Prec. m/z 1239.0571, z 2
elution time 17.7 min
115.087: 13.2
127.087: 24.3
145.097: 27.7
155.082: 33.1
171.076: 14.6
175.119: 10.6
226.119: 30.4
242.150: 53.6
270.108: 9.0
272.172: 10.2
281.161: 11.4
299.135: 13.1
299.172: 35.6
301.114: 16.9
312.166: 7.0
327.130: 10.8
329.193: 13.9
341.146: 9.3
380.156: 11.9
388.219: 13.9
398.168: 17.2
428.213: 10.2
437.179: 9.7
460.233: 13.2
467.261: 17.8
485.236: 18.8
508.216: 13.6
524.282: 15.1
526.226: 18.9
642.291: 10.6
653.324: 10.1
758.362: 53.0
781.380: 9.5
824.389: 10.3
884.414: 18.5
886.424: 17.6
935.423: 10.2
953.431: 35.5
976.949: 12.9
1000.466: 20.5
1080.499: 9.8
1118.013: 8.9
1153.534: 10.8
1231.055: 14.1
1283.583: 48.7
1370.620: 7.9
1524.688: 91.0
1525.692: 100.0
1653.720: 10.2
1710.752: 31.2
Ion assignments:
* 175.12 = y1
* 272.17 = y2
* 329.19 = y3
* 460.23 = y4
* 758.36 = y7
* 886.42 = y9
* 1000.47 = y10
* 1283.58 = y13
* 642.29 = y13²⁺
* 1370.62 = y14
* 1524.69 = y16
* 1653.72 = y17
* 1710.75 = y18
* 301.11 = b4
* 398.17 = b5
* 526.23 = b7
* 824.39 = b10
* 953.43 = b11
* 312.17 = y3-NH3
* 1080.50 = y23-NH3²⁺
* 380.16 = b5-H2O
* 508.22 = b7-H2O
* 935.42 = b11-H2O
* 127.09 = internal GP-CO
* 155.08 = internal GP
* 171.08 = internal GP[+15.9949]
* 226.12 = internal AGP
* 242.15 = internal P[+15.9949]K
* 299.14 = internal P[+15.9949]GQ
* 299.17 = internal GP[+15.9949]K
* 341.15 = internal DAGP
* 428.21 = internal P[+15.9949]KGE
* 467.26 = internal PAGP[+15.9949]K
* 524.28 = internal PAGP[+15.9949]KG
* 1525.69 = y16+i
Top hit: GDAGPAGP[+15.9949]KGEPGSPGENGAP[+15.9949]GQMGPR
Assignment confidence: medium
Close rivals: none
Neutral mass: 2476.100 Da

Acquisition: The sample originates from Homo sapiens. The sample: material: Achilles tendon; extract: fascicle (laser capture). Peptides were generated by digestion with trypsin. Instrument of acquisition: Q Exactive.